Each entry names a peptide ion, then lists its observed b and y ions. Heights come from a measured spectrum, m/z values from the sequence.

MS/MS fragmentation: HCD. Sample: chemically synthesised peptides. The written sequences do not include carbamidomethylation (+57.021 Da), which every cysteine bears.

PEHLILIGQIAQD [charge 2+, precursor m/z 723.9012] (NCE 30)
• 134.045;4 y1
• 262.103;80 y2
• 333.140;40 y3
• 364.162;21 b3
• 408.753;6 b7^2
• 437.263;3 b8^2
• 446.225;13 y4
• 477.246;49 b4
• 501.293;49 b9^2
• 557.835;19 b10^2
• 590.330;68 b5
• 593.353;4 b11^2
• 631.305;9 y6
• 657.382;3 b12^2
• 703.414;100 b6
• 744.389;4 y7
• 816.498;68 b7
• 857.473;5 y8
• 873.519;19 b8
• 1001.578;92 b9
• 1114.662;31 b10
• 1185.699;38 b11

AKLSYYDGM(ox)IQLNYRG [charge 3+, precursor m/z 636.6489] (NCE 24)
• 200.139;15 b2
• 232.140;5 y2
• 311.669;5 y5^2
• 313.223;6 b3
• 375.698;10 y6^2
• 395.204;14 y3
• 400.255;5 b4
• 421.208;1 b7^2
• 432.240;14 y7^2
• 449.719;3 b8^2
• 505.758;4 y8^2
• 509.247;64 y4
• 523.237;23 b9^2
• 563.319;10 b5
• 579.779;8 b10^2
• 591.782;2 y10^2
• 622.331;100 y5
• 643.808;18 b11^2
• 673.314;8 y11^2
• 700.350;5 b12^2
• 726.382;6 b6
• 750.389;71 y6
• 754.846;4 y12^2
• 798.362;2 y13^2
• 841.409;7 b7
• 854.904;2 y14^2
• 863.473;24 y7
• 898.430;13 b8
• 1045.466;38 b9
• 1158.550;13 b10
• 1182.557;1 y10
• 1286.609;3 b11

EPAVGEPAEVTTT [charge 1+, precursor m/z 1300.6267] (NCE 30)
• 221.113;4 y2
• 227.103;4 b2
• 298.140;99 b3
• 322.161;3 y3
• 397.208;100 b4
• 421.229;2 y4
• 454.230;35 b5
• 550.272;3 y5
• 583.272;66 b6
• 680.325;2 b7
• 718.362;80 y7
• 751.362;14 b8
• 847.404;3 y8
• 880.405;20 b9
• 904.426;3 y9
• 979.473;17 b10
• 1003.494;1 y10
• 1080.521;2 b11
• 1171.584;2 y12
• 1181.568;2 b12